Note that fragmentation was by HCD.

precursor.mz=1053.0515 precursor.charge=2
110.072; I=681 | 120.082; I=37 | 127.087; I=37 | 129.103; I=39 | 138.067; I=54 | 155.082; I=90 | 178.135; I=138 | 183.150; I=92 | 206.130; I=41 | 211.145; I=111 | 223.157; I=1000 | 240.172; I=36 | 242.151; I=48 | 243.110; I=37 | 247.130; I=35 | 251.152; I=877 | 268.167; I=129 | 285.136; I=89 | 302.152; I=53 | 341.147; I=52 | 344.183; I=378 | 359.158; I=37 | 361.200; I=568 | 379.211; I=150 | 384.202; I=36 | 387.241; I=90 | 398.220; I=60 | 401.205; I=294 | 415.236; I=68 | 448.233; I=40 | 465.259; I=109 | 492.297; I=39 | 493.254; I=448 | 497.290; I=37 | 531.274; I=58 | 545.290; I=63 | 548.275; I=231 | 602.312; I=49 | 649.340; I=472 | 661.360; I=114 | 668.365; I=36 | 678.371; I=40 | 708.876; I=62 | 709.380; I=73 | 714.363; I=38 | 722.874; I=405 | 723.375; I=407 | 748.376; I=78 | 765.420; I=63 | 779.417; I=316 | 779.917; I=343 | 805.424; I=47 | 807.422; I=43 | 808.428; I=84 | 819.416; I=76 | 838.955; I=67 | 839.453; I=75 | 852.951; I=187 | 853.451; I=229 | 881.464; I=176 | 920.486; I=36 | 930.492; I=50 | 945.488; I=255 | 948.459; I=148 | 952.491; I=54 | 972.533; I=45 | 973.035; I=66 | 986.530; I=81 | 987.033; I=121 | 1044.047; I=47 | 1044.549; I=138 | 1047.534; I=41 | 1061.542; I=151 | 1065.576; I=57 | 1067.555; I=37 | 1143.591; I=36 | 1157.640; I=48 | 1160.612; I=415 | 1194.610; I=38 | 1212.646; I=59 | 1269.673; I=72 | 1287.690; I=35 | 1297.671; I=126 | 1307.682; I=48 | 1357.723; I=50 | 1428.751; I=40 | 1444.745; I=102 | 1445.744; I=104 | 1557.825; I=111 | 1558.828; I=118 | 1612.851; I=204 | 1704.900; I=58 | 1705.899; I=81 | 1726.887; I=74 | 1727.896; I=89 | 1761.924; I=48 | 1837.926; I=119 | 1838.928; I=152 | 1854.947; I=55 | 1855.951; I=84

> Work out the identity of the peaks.
247.13 is y2 +LD, 344.18 is y3 +P, 401.21 is y4 +G, 548.28 is y5 +F, 661.36 is y6 +L, 808.43 is y7 +F, 945.49 is y8 +H, 1044.55 is y9 +V, 1157.64 is y10 +L, 1357.72 is y12 +AE, 1428.75 is y13 +A, 1612.85 is y15 +PS, 1726.89 is y16 +N, 1854.95 is y17 +Q, 251.15 is b2 +HI, 379.21 is b3 +Q, 493.25 is b4 +N, 748.38 is b7 +PSA, 819.42 is b8 +A, 948.46 is b9 +E, 1061.54 is b10 +L, 531.27 is b10++, 1160.61 is b11 +V, 1297.67 is b12 +H, 649.34 is b12++, 1444.75 is b13 +F, 722.87 is b13++, 1557.83 is b14 +L, 779.42 is b14++, 1704.90 is b15 +F, 852.95 is b15++, 1761.92 is b16 +G, 881.46 is b16++, 986.53 is b18++ +PL, 1837.93 is y17-NH3, 361.20 is b3-H2O, 1143.59 is b11-NH3, 714.36 is b13-NH3++, 223.16 is a2, 465.26 is a4, 1269.67 is a12, 1044.05 is parent-H2O++, 127.09 is internal GP-CO, 155.08 is internal GP, 183.15 is internal PL-CO, 211.15 is internal PL, 242.15 is internal IQ, 243.11 is internal QN, 268.17 is internal GPL, 285.14 is internal HF, 302.15 is internal FGP, 359.16 is internal SAAE, 384.20 is internal VHF, 398.22 is internal HFL, 415.24 is internal LFGP, 497.29 is internal LVHF, 545.29 is internal HFLF, 110.07 is imm. H, 120.08 is imm. F, 723.38 is b13++ isotope, 779.92 is b14++ isotope, 853.45 is b15++ isotope, 987.03 is b18++ isotope, 1445.74 is b13 isotope, 1558.83 is b14 isotope, 1705.90 is b15 isotope, 1727.90 is y16 isotope, 1838.93 is y17-NH3 isotope, 1855.95 is y17 isotope

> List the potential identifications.
HIQNPSAAELVHFLFGPLD
Est. probability: 99%

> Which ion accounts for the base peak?
m/z 223.157 represents a2, namely the first 2 residues (HI), charge 1+, minus CO.

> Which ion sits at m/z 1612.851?
m/z: 1612.851 | Ion: y15 | Description: the last 15 residues (PSAAELVHFLFGPLD), charge 1+

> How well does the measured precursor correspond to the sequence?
+6.8 ppm, based on a calculated m/z of 1053.0444.

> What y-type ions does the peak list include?
y2, y3, y4, y5, y6, y7, y8, y9, y10, y12, y13, y15, y16 and y17.